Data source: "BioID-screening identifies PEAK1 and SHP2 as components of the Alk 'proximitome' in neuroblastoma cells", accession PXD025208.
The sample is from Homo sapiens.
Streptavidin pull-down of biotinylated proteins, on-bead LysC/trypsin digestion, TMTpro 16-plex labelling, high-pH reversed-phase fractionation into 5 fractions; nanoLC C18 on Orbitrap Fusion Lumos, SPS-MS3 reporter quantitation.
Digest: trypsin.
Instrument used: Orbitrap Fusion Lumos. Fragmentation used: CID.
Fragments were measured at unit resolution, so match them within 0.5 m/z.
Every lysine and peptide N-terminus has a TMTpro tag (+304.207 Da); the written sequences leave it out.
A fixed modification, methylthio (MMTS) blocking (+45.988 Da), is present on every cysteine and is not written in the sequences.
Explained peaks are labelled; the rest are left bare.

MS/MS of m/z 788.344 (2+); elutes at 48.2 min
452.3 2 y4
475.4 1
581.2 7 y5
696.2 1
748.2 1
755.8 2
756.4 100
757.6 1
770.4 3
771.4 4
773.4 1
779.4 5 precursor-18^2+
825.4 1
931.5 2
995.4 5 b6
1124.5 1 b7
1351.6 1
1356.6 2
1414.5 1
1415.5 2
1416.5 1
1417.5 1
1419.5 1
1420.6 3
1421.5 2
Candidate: GIM[+15.9949]EEDEACGR
How sure: fairly confident
Calculated mass: 1574.6700 Da
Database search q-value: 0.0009
Protein: Junction plakoglobin (JUP, P14923)
Protein positions: 41-51
Taxon: Homo sapiens
Neutral mass: 1574.673 Da